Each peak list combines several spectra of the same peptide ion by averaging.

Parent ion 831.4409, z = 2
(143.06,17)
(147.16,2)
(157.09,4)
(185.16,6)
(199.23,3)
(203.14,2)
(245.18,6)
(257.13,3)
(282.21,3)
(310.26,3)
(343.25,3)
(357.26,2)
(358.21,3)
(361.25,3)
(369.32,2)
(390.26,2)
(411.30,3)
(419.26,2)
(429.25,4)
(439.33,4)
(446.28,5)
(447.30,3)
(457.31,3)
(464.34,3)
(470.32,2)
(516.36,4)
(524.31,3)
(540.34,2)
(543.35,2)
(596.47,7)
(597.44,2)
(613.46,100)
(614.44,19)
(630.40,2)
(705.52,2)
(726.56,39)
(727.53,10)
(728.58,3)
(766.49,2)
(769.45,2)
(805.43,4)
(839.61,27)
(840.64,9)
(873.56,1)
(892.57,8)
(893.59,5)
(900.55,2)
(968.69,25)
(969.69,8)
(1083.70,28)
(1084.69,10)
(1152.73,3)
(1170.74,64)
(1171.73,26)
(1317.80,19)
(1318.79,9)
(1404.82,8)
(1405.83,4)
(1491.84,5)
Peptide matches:
1) GLSSFSDELLPVLER | near certain, 99%
Theoretical neutral mass: 1660.8672 Da
Annotation: a2 = 143.06; a5 = 464.34; y4 = 516.36; y5-17 = 596.47; y5-17 M+1 = 597.44; y5 = 613.46; y5 M+1 = 614.44; y6 = 726.56; y6 M+1 = 727.53; b8-18 = 805.43; y7 = 839.61; y7 M+1 = 840.64; y8 = 968.69; y8 M+1 = 969.69; y9 = 1083.70; y9 M+1 = 1084.69; y10-18 = 1152.73; y10 = 1170.74; y10 M+1 = 1171.73; y11 = 1317.80; y11 M+1 = 1318.79; y12 = 1404.82; y12 M+1 = 1405.83; y13 = 1491.84

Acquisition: Sample organism: Zea mays. Spectra were acquired by HCD fragmentation. Fragments were measured at unit resolution, so match them within 0.5 m/z.